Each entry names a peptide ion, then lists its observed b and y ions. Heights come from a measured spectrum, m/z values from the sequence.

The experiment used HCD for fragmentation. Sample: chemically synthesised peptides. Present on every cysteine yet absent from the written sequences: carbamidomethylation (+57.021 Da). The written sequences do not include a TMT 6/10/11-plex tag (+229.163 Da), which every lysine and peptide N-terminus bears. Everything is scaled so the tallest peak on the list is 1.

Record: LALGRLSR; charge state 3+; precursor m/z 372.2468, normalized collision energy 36
175.12  0.360 (y_1); 262.15  0.220 (y_2); 266.17  0.020 (y_4^2); 294.68  0.040 (y_5^2); 343.25  0.570 (b_1); 351.22  0.060 (y_6^2); 370.75  0.160 (b_5^2); 375.24  0.330 (y_3); 386.74  0.250 (y_7^2); 414.29  1.000 (b_2);
427.29  0.010 (b_6^2); 470.81  0.080 (b_7^2); 527.38  0.140 (b_3); 584.40  0.090 (b_4); 588.36  0.030 (y_5); 701.44  0.020 (y_6); 772.48  0.050 (y_7)

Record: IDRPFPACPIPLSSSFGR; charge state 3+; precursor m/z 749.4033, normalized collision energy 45
175.12  0.580 (y_1); 232.14  0.110 (y_2); 307.69  0.100 (b_3^2); 343.25  0.280 (b_1); 356.22  0.040 (b_4^2); 379.21  0.090 (y_3); 429.76  0.140 (b_5^2); 458.28  0.370 (b_2); 466.24  0.110 (y_4); 478.28  0.200 (b_6^2);
513.80  0.280 (b_7^2); 553.27  0.120 (y_5); 593.82  0.440 (b_8^2); 614.38  0.100 (b_3); 640.30  0.330 (y_6); 642.34  0.220 (b_9^2); 698.88  0.120 (b_10^2); 753.39  0.200 (y_7); 850.44  1.000 (y_8); 858.50  0.050 (b_5);
894.96  0.020 (y_16^2); 955.56  0.030 (b_6); 963.53  0.060 (y_9); 1026.59  0.110 (b_7); 1036.55  0.020 (b_17^2); 1060.58  0.240 (y_10); 1186.62  0.080 (b_8); 1220.61  0.050 (y_11); 1291.65  0.040 (y_12); 1388.70  0.070 (y_13);
1632.82  0.040 (y_15)

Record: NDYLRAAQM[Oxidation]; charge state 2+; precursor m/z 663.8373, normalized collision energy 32
294.11  0.060 (y_2); 344.21  0.130 (b_1); 365.15  0.020 (y_3); 436.19  0.020 (y_4); 446.25  0.300 (b_5^2); 459.24  0.830 (b_2); 481.77  0.080 (b_6^2); 517.29  0.180 (b_7^2); 581.31  1.000 (b_8^2); 592.29  0.020 (y_5);
622.30  0.410 (b_3); 705.37  0.040 (y_6); 735.39  0.240 (b_4); 868.43  0.200 (y_7); 891.49  0.030 (b_5); 983.46  0.060 (y_8); 1161.62  0.030 (b_8)

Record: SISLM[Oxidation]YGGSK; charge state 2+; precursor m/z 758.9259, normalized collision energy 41
317.20  1.000 (b_1); 376.28  0.500 (y_1); 430.29  0.560 (b_2); 463.31  0.190 (y_2); 517.32  0.900 (b_3); 520.33  0.290 (y_3); 577.35  0.540 (y_4); 630.40  0.450 (b_4); 740.41  0.430 (y_5); 777.44  0.040 (b_5);
887.45  0.010 (y_6); 1087.57  0.010 (y_8); 1141.58  0.010 (b_9)

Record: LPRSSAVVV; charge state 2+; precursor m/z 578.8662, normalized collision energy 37
118.09  0.110 (y_1); 217.15  0.330 (y_2); 342.22  0.060 (b_4^2); 343.25  0.350 (b_1); 359.22  0.150 (y_7^2); 385.74  0.080 (b_5^2); 421.26  0.420 (b_6^2); 470.79  1.000 (b_7^2); 520.33  0.660 (b_8^2); 596.41  0.010 (b_3);
717.43  0.010 (y_7); 770.47  0.020 (b_5); 814.48  0.290 (y_8); 841.51  0.120 (b_6); 940.58  0.230 (b_7); 1039.65  0.040 (b_8)

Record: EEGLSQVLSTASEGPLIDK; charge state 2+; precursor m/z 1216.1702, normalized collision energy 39
359.21  0.250 (b_1); 376.28  1.000 (y_1); 488.26  0.260 (b_2); 491.30  0.290 (y_2); 545.28  0.250 (b_3); 604.39  0.220 (y_3); 630.36  0.160 (y_10^2); 658.36  0.280 (b_4); 745.39  0.240 (b_5); 814.52  0.210 (y_5);
871.55  0.390 (y_6); 873.45  0.550 (b_6); 972.52  0.490 (b_7); 1085.60  0.240 (b_8); 1087.62  0.170 (y_8); 1158.66  0.110 (y_9); 1172.64  0.120 (b_9); 1346.74  0.120 (y_11); 1459.82  0.060 (y_12)

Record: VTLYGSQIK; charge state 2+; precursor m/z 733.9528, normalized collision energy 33
329.24  0.950 (b_1); 376.28  1.000 (y_1); 430.29  0.630 (b_2); 489.36  0.290 (y_2); 519.31  0.050 (y_7^2); 543.37  0.600 (b_3); 617.42  0.150 (y_3); 704.45  0.170 (y_4); 706.43  0.430 (b_4); 761.47  0.700 (y_5);
763.46  0.220 (b_5); 850.49  0.150 (b_6); 924.54  0.520 (y_6); 978.55  0.230 (b_7); 1037.62  0.190 (y_7); 1091.63  0.230 (b_8); 1138.67  0.540 (y_8)

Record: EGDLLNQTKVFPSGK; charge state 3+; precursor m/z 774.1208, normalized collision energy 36
309.19  0.030 (y_4^2); 359.21  0.160 (b_1); 376.28  0.110 (y_1); 416.23  0.040 (b_2); 433.30  0.130 (y_2); 520.33  0.100 (y_3); 531.26  0.600 (b_3); 610.89  0.100 (y_7^2); 617.38  1.000 (y_4); 644.35  0.180 (b_4);
661.42  0.100 (y_8^2); 725.45  0.060 (y_9^2); 729.42  0.520 (b_9^2); 757.43  0.150 (b_5); 764.45  0.490 (y_5); 778.96  0.390 (b_10^2); 782.47  0.090 (y_10^2); 839.01  0.160 (y_11^2); 852.49  0.330 (b_11^2); 863.52  0.180 (y_6);
871.47  0.120 (b_6); 895.55  0.190 (y_12^2); 901.02  0.010 (b_12^2); 944.53  0.030 (b_13^2); 953.06  0.020 (y_13^2); 973.04  0.020 (b_14^2); 981.57  0.080 (y_14^2); 999.53  0.080 (b_7); 1100.58  0.060 (b_8); 1220.78  0.030 (y_7);
1321.82  0.020 (y_8); 1457.84  0.020 (b_9); 1556.90  0.020 (b_10); 1703.97  0.020 (b_11)